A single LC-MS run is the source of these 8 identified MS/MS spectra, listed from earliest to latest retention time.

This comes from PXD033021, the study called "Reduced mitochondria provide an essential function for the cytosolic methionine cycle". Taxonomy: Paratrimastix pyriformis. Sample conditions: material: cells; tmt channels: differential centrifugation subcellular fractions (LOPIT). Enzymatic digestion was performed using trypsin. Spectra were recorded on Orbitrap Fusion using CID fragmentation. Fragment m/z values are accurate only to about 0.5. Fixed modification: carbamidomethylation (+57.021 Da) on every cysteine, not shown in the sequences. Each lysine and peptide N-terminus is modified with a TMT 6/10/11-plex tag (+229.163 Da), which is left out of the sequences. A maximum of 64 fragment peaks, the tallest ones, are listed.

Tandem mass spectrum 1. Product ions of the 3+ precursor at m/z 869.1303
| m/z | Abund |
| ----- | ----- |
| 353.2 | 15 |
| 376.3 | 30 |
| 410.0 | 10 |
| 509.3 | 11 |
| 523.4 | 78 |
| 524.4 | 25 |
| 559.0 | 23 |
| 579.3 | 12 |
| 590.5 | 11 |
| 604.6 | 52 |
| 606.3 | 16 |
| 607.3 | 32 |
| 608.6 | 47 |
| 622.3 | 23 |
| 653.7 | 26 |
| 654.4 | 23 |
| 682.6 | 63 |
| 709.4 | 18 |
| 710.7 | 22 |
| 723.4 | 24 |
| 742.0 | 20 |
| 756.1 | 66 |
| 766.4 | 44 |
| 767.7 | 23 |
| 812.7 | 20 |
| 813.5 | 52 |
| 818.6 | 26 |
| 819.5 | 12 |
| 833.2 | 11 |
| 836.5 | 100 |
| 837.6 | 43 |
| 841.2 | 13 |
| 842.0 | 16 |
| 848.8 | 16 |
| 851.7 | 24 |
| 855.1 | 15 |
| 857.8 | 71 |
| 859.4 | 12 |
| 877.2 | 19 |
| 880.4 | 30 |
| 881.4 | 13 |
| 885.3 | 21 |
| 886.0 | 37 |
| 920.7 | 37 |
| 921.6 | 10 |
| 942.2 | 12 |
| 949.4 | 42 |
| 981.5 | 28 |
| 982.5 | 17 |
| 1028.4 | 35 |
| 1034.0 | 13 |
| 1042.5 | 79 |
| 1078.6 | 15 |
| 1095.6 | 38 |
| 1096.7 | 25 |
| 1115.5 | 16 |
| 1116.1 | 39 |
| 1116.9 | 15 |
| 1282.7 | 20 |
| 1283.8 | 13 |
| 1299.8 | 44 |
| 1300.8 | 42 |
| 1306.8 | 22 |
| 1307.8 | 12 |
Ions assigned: y1 = 376.3 | b3 = 509.3 | y2 = 523.4 | b9^2 = 604.6 | b10^2 = 653.7 | b11^2 = 682.6 | y3 = 709.4 | b5 = 723.4 | b12^2 = 756.1 | y4 = 766.4 | b6-H2O = 818.6 | b6-H2O+i = 819.5 | b6 = 836.5 | b6+i = 837.6 | y5 = 880.4 | y5+i = 881.4 | y13^2 = 885.3 | b15^2 = 920.7 | y14^2 = 942.2 | b16^2 = 949.4 | y6 = 981.5 | y6+i = 982.5 | b17^2 = 1042.5 | y7-NH3 = 1078.6 | y7 = 1095.6 | y7+i = 1096.7 | b18^2 = 1115.5 | y9 = 1299.8 | y9+i = 1300.8 | b10 = 1306.8 | b10+i = 1307.8
Likeliest peptide: AHALTLPNCVGFNTNGWFK
Chance of being right: 99%
Could also be: none found
Source protein: Alpha-galactosidase (PAPYR_53, A0ABQ8V192)
Organism: Paratrimastix pyriformis
Measured neutral mass: 2604.369 Da
Order not shown by the fragments: A1-A3, L4-T5, P7-C9

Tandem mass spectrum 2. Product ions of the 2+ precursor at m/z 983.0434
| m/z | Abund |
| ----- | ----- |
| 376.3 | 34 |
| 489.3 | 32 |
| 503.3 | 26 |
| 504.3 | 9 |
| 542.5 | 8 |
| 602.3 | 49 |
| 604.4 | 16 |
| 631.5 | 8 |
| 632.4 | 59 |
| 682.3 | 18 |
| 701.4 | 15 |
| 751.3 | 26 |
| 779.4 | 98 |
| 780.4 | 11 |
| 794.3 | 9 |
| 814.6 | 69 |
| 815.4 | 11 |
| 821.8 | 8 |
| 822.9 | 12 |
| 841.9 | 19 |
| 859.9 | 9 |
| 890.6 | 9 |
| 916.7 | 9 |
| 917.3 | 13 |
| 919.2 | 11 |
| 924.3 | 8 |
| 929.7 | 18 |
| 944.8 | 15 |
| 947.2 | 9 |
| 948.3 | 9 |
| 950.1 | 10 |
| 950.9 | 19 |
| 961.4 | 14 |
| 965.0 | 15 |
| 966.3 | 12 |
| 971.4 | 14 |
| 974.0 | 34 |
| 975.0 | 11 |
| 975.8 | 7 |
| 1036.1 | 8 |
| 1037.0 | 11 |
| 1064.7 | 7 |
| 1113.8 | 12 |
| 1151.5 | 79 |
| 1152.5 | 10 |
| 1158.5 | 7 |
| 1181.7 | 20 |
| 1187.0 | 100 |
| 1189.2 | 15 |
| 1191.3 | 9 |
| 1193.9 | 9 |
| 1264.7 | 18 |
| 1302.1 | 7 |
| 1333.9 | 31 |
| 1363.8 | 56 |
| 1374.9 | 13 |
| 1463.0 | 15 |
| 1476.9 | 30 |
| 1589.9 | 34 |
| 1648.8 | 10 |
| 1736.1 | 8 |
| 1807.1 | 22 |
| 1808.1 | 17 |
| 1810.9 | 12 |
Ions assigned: y1 = 376.3 | y2 = 489.3 | b3 = 503.3 | b3+i = 504.3 | y3 = 602.3 | a4 = 604.4 | b4 = 632.4 | y4 = 701.4 | a5 = 751.3 | b5 = 779.4 | b5+i = 780.4 | y5 = 814.6 | y5+i = 815.4 | y6 = 929.7 | precursor-H2O^2 = 974.0 | b8 = 1151.5 | b8+i = 1152.5 | y8 = 1187.0 | b9 = 1264.7 | y9 = 1333.9 | b10 = 1363.8 | y10 = 1463.0 | b11 = 1476.9 | b12 = 1589.9 | y12 = 1648.8
Likeliest peptide: SGEEFPCDLVLLK
Chance of being right: 99%
Could also be: none found
Source protein: Phospholipid-transporting ATPase (PAPYR_2665, A0ABQ8URX3)
Organism: Paratrimastix pyriformis
Measured neutral mass: 1964.072 Da
Order not shown by the fragments: G2-E3, P6-C7

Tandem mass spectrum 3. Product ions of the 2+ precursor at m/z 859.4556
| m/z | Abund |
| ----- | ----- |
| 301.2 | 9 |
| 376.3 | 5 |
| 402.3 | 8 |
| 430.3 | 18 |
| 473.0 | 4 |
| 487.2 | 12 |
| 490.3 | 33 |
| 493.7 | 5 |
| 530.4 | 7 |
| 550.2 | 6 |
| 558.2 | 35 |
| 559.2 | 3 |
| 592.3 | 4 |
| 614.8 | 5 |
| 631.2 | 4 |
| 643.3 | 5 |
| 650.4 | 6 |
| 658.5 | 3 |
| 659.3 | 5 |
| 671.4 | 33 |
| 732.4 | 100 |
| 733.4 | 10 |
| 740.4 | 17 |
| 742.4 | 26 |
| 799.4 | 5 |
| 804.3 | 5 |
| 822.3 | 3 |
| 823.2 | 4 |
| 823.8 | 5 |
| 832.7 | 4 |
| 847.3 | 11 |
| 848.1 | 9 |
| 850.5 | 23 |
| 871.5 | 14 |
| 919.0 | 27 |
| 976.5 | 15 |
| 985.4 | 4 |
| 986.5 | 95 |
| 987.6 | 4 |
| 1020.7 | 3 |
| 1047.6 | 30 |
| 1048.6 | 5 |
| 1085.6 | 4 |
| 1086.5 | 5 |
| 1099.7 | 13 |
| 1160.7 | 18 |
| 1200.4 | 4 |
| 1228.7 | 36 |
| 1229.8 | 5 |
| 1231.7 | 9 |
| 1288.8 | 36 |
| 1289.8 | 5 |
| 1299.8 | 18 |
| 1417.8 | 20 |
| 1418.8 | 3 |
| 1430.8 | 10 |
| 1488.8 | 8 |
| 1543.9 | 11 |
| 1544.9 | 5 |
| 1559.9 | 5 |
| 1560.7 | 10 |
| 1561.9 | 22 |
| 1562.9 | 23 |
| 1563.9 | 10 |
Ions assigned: b1 = 301.2 | a2 or y3-NH3 = 402.3 | b2 = 430.3 | b3 = 487.2 | y4 = 490.3 | a4 = 530.4 | b4 = 558.2 | b4+i = 559.2 | a5 = 643.3 | b5 = 671.4 | y6 = 732.4 | y6+i = 733.4 | b6 = 742.4 | y7 = 847.3 | precursor-H2O^2 = 850.5 | b7 = 871.5 | y8 = 976.5 | b8 = 986.5 | b8+i = 987.6 | y9 = 1047.6 | y9+i = 1048.6 | b9 = 1099.7 | y10 = 1160.7 | b10 = 1228.7 | b10+i = 1229.8 | y11 = 1231.7 | y12 = 1288.8 | y12+i = 1289.8 | b11 = 1299.8 | y13 = 1417.8 | y13+i = 1418.8 | b12 = 1430.8 | b13 = 1543.9 | b13+i = 1544.9
Likeliest peptide: AEGALAEDLEAMLR
Chance of being right: 99%
Could also be: none found
Source protein: SET domain-containing protein (PAPYR_6478, A0ABQ8UF85)
Organism: Paratrimastix pyriformis
Measured neutral mass: 1716.897 Da
Order not shown by the fragments: none

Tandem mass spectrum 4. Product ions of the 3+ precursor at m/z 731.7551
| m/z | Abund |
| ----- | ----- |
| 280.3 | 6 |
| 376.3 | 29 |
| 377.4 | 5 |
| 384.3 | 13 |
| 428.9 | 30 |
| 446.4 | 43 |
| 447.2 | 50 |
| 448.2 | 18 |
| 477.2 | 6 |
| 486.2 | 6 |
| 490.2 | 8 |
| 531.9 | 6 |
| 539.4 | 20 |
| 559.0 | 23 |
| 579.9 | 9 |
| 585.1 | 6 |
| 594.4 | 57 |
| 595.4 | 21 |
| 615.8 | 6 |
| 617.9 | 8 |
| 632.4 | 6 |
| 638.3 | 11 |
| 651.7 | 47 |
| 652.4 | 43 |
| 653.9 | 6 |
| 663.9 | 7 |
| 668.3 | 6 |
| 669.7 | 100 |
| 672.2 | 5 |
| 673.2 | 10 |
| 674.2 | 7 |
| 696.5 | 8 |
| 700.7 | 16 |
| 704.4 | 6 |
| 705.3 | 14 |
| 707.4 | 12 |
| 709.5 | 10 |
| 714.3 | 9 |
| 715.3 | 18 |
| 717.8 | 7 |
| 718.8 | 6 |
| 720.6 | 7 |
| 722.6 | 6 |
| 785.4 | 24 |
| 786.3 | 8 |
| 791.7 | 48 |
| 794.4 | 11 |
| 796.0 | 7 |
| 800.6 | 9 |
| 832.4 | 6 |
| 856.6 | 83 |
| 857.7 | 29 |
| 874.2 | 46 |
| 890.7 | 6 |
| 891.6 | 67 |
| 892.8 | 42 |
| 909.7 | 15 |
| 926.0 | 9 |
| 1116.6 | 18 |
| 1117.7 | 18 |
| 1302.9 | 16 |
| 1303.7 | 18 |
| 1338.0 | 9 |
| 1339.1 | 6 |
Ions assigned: y1 = 376.3 | y1+i = 377.4 | b7^2 = 428.9 | y6^2 = 446.4 | y2 = 447.2 | y2+i = 448.2 | b8^2 = 477.2 | y7^2 = 539.4 | b9^2 = 559.0 | y3 = 594.4 | y3+i = 595.4 | b10^2 = 651.7 | b5-H2O = 668.3 | y9^2 = 669.7 | b11^2 = 700.7 | y10^2 = 705.3 | y4 = 707.4 | b6 = 785.4 | b6+i = 786.3 | b13-H2O^2 = 791.7 | y12-H2O^2 = 796.0 | b13^2 = 800.6 | b7 = 856.6 | b7+i = 857.7 | b14^2 = 874.2 | y6 = 891.6 | b15^2 = 909.7 | b9 = 1116.6 | b10 = 1302.9
Likeliest peptide: AANVTVAPYWPSLFAK
Chance of being right: 99%
Could also be: none found
Source protein: 60S acidic ribosomal protein P1 (PAPYR_11748, A0ABQ8U5K9)
Organism: Paratrimastix pyriformis
Measured neutral mass: 2192.243 Da
Order not shown by the fragments: A1-V6

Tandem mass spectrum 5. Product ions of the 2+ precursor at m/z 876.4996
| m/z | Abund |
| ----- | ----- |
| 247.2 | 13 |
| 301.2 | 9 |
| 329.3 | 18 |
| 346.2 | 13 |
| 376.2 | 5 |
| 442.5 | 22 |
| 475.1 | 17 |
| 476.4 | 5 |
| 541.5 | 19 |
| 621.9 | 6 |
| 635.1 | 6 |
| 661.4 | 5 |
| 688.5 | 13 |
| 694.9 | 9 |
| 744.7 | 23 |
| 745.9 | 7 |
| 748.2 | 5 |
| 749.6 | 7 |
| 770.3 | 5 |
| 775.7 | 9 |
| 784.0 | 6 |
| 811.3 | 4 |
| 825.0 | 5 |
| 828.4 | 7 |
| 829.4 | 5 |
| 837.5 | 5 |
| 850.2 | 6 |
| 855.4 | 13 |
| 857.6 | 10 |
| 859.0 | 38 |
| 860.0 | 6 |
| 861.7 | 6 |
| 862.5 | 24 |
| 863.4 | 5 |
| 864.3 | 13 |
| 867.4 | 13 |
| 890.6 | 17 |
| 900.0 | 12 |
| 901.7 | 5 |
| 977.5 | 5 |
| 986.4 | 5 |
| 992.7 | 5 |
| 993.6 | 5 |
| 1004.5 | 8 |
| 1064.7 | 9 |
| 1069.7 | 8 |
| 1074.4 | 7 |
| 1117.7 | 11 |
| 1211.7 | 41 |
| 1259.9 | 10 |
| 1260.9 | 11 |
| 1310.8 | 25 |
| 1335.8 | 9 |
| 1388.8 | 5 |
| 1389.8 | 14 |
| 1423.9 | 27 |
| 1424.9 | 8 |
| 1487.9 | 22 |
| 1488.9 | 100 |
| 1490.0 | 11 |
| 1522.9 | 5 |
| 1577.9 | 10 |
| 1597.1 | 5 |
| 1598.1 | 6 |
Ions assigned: a1 = 301.2 | b1 = 329.3 | b2 = 442.5 | b3 = 541.5 | b4 = 688.5 | b5 = 775.7 | y7 = 862.5 | y7+i = 863.4 | precursor-H2O^2 = 867.4 | b6 = 890.6 | y8 = 977.5 | y9 = 1064.7 | b8 = 1117.7 | y10 = 1211.7 | y11 = 1310.8 | b10 = 1335.8 | y12 = 1423.9 | y12+i = 1424.9 | b12 = 1577.9
Likeliest peptide: VLVFSDNLFALER
Chance of being right: 99%
Could also be: none found
Source protein: DNA 3'-5' helicase (PAPYR_10231, A0ABQ8UBD3)
Organism: Paratrimastix pyriformis
Measured neutral mass: 1750.985 Da
Order not shown by the fragments: N7-L8, F9-A10, L11-E12

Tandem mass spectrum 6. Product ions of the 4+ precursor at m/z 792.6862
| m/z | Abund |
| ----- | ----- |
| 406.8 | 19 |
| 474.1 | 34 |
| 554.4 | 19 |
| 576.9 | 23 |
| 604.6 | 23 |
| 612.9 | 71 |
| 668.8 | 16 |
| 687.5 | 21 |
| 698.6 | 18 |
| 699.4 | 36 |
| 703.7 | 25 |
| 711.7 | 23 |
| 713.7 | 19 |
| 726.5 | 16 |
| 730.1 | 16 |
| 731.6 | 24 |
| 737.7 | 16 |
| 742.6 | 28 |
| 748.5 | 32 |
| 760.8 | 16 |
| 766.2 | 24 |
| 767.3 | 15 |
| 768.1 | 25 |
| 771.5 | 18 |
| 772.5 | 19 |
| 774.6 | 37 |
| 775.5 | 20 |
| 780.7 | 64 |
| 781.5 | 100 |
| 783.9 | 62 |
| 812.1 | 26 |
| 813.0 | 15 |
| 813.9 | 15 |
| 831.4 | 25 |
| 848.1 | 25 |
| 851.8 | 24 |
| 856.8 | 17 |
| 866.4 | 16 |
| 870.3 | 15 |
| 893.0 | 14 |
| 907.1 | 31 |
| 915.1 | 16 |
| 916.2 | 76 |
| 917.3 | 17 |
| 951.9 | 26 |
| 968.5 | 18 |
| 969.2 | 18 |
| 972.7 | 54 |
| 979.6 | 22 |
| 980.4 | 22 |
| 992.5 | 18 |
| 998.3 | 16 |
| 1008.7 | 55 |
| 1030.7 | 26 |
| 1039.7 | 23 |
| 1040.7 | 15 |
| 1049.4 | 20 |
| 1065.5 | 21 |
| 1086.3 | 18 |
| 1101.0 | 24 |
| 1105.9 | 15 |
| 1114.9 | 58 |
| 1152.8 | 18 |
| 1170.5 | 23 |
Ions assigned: b2 = 474.1 | y10^2 = 576.9 | b9^2 = 612.9 | b4 = 699.4 | y13^2 = 726.5 | y6 = 730.1 | y7 = 831.4 | y16^2 = 916.2 | b15^2 = 951.9 | y8 = 968.5 | y17^2 = 972.7 | b16^2 = 1008.7 | y19^2 = 1086.3 | y20^2 = 1114.9
Likeliest peptide: MLPQIQGNLIEHLDAIIAHTEQANLR
Chance of being right: 99%
Could also be: none found
Source protein: TmcB/TmcC TPR repeats domain-containing protein (PAPYR_1365, A0ABQ8UZF1)
Organism: Paratrimastix pyriformis
Measured neutral mass: 3166.716 Da
Order not shown by the fragments: M1-L2, P3-Q4, I5-Q6, N8-L9, E11-L13, D14-A15, I17-A18, E21-R26

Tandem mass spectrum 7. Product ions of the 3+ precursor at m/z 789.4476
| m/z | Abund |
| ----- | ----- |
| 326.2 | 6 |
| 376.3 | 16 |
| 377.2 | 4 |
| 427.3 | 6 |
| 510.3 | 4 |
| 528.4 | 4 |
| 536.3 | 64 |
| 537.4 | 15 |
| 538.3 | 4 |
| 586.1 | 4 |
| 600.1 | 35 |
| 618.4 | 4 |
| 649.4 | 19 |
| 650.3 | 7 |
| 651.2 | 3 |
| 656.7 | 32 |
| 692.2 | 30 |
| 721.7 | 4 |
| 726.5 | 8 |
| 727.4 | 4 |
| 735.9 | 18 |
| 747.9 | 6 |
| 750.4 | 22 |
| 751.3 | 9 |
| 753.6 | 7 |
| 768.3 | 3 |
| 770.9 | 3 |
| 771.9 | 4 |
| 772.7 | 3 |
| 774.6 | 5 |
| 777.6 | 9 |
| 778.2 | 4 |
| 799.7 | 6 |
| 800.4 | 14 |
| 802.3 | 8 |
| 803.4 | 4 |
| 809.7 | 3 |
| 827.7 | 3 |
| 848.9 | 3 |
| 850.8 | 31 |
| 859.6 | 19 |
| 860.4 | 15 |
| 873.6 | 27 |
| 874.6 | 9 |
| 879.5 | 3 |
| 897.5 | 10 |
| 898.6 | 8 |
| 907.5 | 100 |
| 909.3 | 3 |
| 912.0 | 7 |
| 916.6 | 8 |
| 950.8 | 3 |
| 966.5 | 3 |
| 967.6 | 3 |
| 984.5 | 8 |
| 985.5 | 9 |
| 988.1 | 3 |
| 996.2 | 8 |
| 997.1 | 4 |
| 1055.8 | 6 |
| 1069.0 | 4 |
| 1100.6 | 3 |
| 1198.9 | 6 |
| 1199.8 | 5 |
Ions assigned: y1 = 376.3 | y1+i = 377.2 | y2 = 536.3 | y2+i = 537.4 | b10^2 = 600.1 | b4 = 618.4 | y3 = 649.4 | y3+i = 650.3 | b11^2 = 656.7 | b12^2 = 692.2 | b13^2 = 735.9 | y4 = 750.4 | y4+i = 751.3 | b14-H2O^2 or b14-NH3^2 = 800.4 | b15-H2O^2 = 850.8 | b15^2 = 859.6 | b7 = 873.6 | b7+i = 874.6 | y5-H2O = 879.5 | y5 = 897.5 | y5+i = 898.6 | b16-H2O^2 = 907.5 | y6-H2O = 966.5 | y6 = 984.5 | b17^2 = 996.2
Likeliest peptide: GSLMLAAPEVIASFTLCK
Chance of being right: 99%
Could also be: none found
Source protein: dihydropyrimidinase (PAPYR_3271, A0ABQ8UQ69)
Organism: Paratrimastix pyriformis
Measured neutral mass: 2365.321 Da
Order not shown by the fragments: G1-M4, L5-A7, P8-V10

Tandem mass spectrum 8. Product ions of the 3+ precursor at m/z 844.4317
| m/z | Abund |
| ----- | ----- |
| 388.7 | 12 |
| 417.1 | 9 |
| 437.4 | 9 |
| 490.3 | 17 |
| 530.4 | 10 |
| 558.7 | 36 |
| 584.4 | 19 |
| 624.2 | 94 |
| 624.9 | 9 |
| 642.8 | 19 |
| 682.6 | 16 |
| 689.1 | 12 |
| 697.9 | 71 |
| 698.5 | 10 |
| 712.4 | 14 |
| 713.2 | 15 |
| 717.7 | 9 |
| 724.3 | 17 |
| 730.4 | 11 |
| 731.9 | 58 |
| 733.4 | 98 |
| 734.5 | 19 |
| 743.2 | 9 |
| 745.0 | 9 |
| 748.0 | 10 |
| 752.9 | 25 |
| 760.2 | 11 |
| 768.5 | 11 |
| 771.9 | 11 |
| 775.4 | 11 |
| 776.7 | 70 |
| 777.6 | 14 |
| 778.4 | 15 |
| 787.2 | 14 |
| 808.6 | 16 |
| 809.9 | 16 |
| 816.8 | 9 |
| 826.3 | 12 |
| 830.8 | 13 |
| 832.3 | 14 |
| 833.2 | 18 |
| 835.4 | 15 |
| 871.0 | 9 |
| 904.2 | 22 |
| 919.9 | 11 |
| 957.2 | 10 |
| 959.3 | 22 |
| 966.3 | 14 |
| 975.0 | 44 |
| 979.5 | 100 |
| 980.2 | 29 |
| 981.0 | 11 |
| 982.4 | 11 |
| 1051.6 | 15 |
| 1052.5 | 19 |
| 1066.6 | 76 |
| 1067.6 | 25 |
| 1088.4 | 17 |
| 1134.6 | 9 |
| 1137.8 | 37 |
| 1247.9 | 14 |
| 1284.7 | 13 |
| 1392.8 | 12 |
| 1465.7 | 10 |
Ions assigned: y3 = 437.4 | y8^2 = 490.3 | y4 = 584.4 | y11^2 = 642.8 | b10-H2O^2 = 689.1 | b10^2 = 697.9 | b11^2 = 733.4 | b5 or b12^2 = 776.7 | y8 = 979.5 | y9 = 1066.6 | y9+i = 1067.6 | b8 = 1134.6 | y10 = 1137.8 | b9 = 1247.9 | y11 = 1284.7 | b11 = 1465.7
Likeliest peptide: DQFGVQTELFASPLNAFFDR
Chance of being right: 90%
Could also be: none found
Source protein: Ubiquitin thioesterase OTU1 (PAPYR_8426, A0ABQ8UAQ2)
Organism: Paratrimastix pyriformis
Measured neutral mass: 2530.273 Da
Order not shown by the fragments: D1-E8, P13-A16, F18-R20